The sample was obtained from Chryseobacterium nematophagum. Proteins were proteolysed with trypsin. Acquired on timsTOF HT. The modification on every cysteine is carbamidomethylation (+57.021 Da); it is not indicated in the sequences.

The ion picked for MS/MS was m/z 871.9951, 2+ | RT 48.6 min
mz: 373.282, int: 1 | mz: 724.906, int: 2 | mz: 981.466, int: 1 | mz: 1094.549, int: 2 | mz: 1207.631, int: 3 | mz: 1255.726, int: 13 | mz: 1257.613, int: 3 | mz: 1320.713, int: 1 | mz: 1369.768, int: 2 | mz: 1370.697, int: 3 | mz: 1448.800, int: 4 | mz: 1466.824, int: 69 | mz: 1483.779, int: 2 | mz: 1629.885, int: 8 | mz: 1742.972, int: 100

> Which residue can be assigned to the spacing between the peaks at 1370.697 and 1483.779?
Taking the difference yields 113.082, in agreement with leucine or isoleucine (L/I), residue mass 113.084.

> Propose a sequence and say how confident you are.
IYPNPSKDEVNILLK
Match probability: 0.99
Next best: none

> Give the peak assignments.
373.28 = y3, 724.91 = y13-H2O 2+, 1255.73 = y11, 1257.61 = b11, 1369.77 = y12, 1370.70 = b12, 1448.80 = y13-H2O, 1466.82 = y13, 1483.78 = b13, 1629.89 = y14, 1742.97 = precursor